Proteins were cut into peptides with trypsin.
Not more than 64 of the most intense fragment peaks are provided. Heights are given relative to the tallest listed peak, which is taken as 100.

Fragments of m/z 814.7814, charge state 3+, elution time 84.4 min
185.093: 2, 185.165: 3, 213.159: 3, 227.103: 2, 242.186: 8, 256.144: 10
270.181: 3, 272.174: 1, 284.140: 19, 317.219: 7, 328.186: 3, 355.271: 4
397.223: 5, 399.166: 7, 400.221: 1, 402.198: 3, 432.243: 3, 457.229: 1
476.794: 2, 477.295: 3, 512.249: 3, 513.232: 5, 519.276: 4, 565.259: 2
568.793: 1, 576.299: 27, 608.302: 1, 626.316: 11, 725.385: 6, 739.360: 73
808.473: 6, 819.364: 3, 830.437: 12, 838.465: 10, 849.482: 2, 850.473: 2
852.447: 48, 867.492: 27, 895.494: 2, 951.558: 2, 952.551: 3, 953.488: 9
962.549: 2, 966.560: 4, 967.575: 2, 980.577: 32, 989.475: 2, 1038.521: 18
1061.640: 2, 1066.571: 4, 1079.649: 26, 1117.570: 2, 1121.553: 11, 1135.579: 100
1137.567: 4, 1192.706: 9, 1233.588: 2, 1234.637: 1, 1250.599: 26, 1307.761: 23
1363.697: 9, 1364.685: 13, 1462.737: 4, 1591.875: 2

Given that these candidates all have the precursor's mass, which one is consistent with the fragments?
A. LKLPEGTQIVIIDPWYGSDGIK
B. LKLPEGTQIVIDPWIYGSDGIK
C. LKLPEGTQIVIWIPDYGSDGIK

Candidate B, LKLPEGTQIVIDPWIYGSDGIK. Matched b and y ions: 15 for A, 18 for B and 15 for C.

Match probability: 99%
Annotated peaks: 185.165 int. IV-CO | 213.159 int. IV | 227.103 int. PE | 242.186 b2 | 256.144 int. PW-CO | 284.140 int. PW | 317.219 y3 | 328.186 int. VID | 355.271 b3 | 397.223 int. PWI | 399.166 int. DPW | 400.221 int. GTQI | 432.243 y4 | 512.249 int. IDPW | 513.232 int. PEGTQ | 519.276 y5 | 576.299 y6 | 626.316 int. PEGTQI | 739.360 y7 | 849.482 b8-H2O | 850.473 b8-NH3 | 852.447 y8 | 867.492 b8 | 962.549 b17(2+) | 980.577 b9 | 1038.521 y9 | 1061.640 b10-H2O | 1079.649 b10 | 1117.570 y10-H2O | 1135.579 y10 | 1233.588 y11-NH3 | 1250.599 y11 | 1307.761 b12 | 1363.697 y12 | 1462.737 y13
Likely also present: HLSLPLFPTTTIGSFPQTSEIR [z=3] - 808.473 b7 | 830.437 y7 | 1121.553 y10 | 1234.637 y11